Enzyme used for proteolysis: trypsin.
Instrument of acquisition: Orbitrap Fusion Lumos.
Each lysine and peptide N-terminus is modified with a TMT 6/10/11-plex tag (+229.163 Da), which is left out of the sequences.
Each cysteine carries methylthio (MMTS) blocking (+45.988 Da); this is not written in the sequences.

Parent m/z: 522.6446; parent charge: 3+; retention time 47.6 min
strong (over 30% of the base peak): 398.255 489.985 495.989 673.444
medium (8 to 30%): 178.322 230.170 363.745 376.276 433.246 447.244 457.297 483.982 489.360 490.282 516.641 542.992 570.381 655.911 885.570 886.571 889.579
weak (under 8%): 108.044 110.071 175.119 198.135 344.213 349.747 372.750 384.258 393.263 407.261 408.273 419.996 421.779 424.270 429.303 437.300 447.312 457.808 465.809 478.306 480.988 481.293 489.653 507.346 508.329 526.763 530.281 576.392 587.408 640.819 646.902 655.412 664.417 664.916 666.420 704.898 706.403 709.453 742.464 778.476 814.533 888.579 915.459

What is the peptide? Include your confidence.
1. NLLRS[+79.9663]PSIK: 99%

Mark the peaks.
cleaved tag at 230.170, b1 at 344.213, b4^2+ at 363.745, y1 at 376.276, b5-H3PO4^2+ at 398.255, a2 at 429.303, b5^2+ at 447.244, b2 at 457.297, y2 at 489.360, parent-H3PO4^3+ at 489.985, parent-H2O^3+ at 516.641, b7-H2O^2+ at 530.281, b3 at 570.381, y3 at 576.392, y4 at 673.444, b4-NH3 at 709.453, y5-H3PO4 at 742.464